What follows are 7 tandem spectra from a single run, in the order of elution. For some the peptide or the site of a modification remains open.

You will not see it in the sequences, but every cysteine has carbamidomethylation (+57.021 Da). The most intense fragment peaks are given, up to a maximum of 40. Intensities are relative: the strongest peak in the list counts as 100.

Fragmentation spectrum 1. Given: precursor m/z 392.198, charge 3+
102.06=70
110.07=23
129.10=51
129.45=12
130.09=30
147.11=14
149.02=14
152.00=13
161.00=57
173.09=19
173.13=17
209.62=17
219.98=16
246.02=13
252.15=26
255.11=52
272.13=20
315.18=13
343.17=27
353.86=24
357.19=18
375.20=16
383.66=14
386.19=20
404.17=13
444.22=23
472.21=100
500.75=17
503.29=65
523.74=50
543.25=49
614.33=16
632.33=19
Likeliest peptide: DRAEAEAREK, 99%
Formula: C46H79N17O19; Measured neutral mass: 1173.572 Da
Fragment ions:
147.11 → y1
503.29 → y4
252.15 → y4 2+
632.33 → y5
353.86 → y9 3+
272.13 → b2
343.17 → b3
472.21 → b4
543.25 → b5
129.10 → y1-H2O
130.09 → y1-NH3
614.33 → y5-H2O
255.11 → b2-NH3
315.18 → a3
444.22 → a4
386.19 → precursor-H2O 3+
357.19 → RAE internal
102.06 → E immonium

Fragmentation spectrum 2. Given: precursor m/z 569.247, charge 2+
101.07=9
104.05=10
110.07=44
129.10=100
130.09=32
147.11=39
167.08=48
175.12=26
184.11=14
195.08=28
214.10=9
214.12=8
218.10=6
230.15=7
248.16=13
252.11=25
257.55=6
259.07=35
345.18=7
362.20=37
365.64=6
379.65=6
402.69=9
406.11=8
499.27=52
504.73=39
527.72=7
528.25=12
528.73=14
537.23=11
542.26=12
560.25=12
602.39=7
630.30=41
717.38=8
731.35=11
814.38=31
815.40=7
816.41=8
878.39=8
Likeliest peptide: QMM(+15.99)TMHNTK, 65%; else QM(+15.99)MTMHNTK, 30%
The site of the modification is ambiguous.
Protein's organism: Homo sapiens; Measured neutral mass: 1136.479 Da
Fragment ions (first sequence):
147.11 → y1
248.16 → y2
362.20 → y3
499.27 → y4
630.30 → y5
731.35 → y6
878.39 → y7
129.10 → y1-H2O
130.09 → y1-NH3
230.15 → y2-H2O
345.18 → y3-NH3
379.65 → b6-H2O 2+
101.07 → a1
104.05 → M immonium
110.07 → H immonium

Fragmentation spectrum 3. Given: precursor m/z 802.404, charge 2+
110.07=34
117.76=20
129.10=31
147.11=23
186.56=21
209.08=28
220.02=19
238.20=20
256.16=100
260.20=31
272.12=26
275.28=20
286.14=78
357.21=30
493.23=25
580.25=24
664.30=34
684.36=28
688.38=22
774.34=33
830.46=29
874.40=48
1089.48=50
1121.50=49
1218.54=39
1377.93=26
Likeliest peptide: (-17.03)-QLMHSGHPSEKEIK, 90%
Formula: C69H110N20O22S; Protein's organism: Homo sapiens; Measured neutral mass: 1602.793 Da
Fragment ions:
147.11 → y1
260.20 → y2
830.46 → y7
493.23 → b4
774.34 → b7
129.10 → y1-H2O
664.30 → b12-NH3 2+
684.36 → PSEKEI internal
110.07 → H immonium

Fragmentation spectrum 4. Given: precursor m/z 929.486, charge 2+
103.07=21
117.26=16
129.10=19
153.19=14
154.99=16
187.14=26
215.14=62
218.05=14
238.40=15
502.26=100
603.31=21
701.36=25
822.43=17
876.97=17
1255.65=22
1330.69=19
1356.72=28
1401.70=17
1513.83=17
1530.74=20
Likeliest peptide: TLLEAENSRLQTPGGGSK, 90%
Formula: C77H132N24O29; Protein's organism: Homo sapiens; Measured neutral mass: 1856.957 Da
Fragment ions:
502.26 → y6
603.31 → y7
1330.69 → y13
1401.70 → y14
701.36 → y14 2+
1530.74 → y15
822.43 → y16 2+
215.14 → b2
1255.65 → b11
1356.72 → b12
129.10 → y1-H2O
187.14 → a2

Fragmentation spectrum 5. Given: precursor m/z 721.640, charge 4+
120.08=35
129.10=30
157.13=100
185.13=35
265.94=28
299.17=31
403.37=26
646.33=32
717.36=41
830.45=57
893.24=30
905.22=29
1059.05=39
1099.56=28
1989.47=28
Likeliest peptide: AINVQEEKIAALQAFADQLIAAGHYAK, 60%
Measured neutral mass: 2882.531 Da
Fragment ions:
646.33 → y6
717.36 → y7
830.45 → y8
185.13 → b2
299.17 → b3
129.10 → y1-H2O
157.13 → a2
120.08 → F immonium

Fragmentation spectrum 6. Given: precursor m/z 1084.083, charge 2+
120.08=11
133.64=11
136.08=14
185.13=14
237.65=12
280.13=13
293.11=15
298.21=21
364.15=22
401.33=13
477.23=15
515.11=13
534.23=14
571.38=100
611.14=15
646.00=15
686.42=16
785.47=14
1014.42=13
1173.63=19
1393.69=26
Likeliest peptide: ALLYEAIGYSETAVDPTLLK, 90%
Formula: C100H159N21O32; Protein's organism: Homo sapiens; Measured neutral mass: 2166.151 Da
Fragment ions:
571.38 → y5
785.47 → y7
1173.63 → y11
185.13 → b2
298.21 → b3
293.11 → YE internal
364.15 → YEA internal
477.23 → LYEA internal
136.08 → Y immonium

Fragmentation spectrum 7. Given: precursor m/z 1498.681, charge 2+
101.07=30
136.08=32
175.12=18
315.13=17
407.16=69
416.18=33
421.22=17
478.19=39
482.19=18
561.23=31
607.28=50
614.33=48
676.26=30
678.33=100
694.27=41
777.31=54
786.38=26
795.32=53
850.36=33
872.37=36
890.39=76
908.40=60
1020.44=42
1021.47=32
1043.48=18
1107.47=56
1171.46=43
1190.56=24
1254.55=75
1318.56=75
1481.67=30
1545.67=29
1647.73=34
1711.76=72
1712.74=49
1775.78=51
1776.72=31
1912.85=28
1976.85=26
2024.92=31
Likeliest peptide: YDQATDTILTVTENIFSSM(+15.99)GDAGEM(+15.99)VR, 99%
Formula: C125H198N32O49S2; Protein's organism: Homo sapiens; Measured neutral mass: 2995.347 Da
Fragment ions:
175.12 → y1
421.22 → y3
607.28 → y5
678.33 → y6
850.36 → y8
1171.46 → y11
1318.56 → y12
1545.67 → y14
1775.78 → y16
407.16 → b3
478.19 → b4
694.27 → b6
795.32 → b7
908.40 → b8
1021.47 → b9
614.33 → y6-CH4SO
1020.44 → y10-CH4SO
1107.47 → y11-CH4SO
1254.55 → y12-CH4SO
1481.67 → y14-CH4SO
1711.76 → y16-CH4SO
561.23 → b5-H2O
676.26 → b6-H2O
777.31 → b7-H2O
890.39 → b8-H2O
315.13 → DQA internal
416.18 → DQAT internal
101.07 → Q immonium
136.08 → Y immonium

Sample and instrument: Taxon: Homo sapiens. Biopsies homogenised in RIPA with inhibitors; pools of five per outcome separated by SDS-PAGE, lanes cut into horizontal slices, in-gel reduction, alkylation and trypsin digestion; nano-UHPLC-MS/MS on Q Exactive HF, label-free. The sample: run type: fraction series; material: kidney cortex biopsy, pooled; fraction: gel slice 04. The protease here was trypsin. Spectra from Q Exactive HF.